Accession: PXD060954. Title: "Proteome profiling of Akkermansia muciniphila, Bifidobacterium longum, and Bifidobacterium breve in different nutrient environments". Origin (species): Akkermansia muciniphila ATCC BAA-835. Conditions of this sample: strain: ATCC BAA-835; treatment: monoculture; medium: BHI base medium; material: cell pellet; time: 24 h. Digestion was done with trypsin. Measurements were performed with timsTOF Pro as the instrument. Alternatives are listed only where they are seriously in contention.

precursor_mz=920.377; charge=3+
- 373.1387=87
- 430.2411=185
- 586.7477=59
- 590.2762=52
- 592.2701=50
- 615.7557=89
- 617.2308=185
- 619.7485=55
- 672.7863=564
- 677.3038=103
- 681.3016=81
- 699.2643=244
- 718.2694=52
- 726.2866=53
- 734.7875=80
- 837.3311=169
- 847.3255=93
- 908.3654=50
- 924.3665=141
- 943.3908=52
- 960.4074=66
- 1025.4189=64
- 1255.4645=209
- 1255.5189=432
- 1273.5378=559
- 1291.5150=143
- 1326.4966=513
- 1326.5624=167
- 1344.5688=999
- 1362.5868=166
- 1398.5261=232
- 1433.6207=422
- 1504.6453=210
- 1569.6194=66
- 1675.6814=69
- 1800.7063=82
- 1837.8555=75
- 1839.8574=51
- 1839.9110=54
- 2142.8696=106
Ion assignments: 430.2411 [y4] | 590.2762 [y5 +C(+57.02)] | 677.3038 [y6 +S] | 837.3311 [y7 +C(+57.02)] | 924.3665 [y8 +S] | 1025.4189 [y9 +T] | 1255.4645 [y11 +N(+0.98)D] | 1326.4966 [y12 +A] | 699.2643 [y13++ +A] | 734.7875 [y14++ +A] | 1569.6194 [y15 +T] | 2142.8696 [y20] | 617.2308 [b5] | 718.2694 [b6 +T] | 847.3255 [b7 +E] | 960.4074 [b8 +L] | 1362.5868 [b12] | 1433.6207 [b13 +A] | 1504.6453 [b14 +A] | 726.2866 [y14-NH3++] | 943.3908 [b8-NH3] | 1273.5378 [b11-H2O] | 1344.5688 [b12-H2O]
Possible sequences:
#1 MQDNQTELETTAAAN(+0.98)DTSC(+57.02)SC(+57.02)PSAR (confidence 95%)
Calculated monoisotopic mass: 2758.1116 Da
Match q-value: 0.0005
Protein: DUF883 domain-containing protein (Amuc_0162, B2ULW2)
Position in protein: 1-25
Species: Akkermansia muciniphila
Observed mass: 2758.109 Da
Order taken from the database: M1-Q5, E9-T10, N15-D16, P22-R25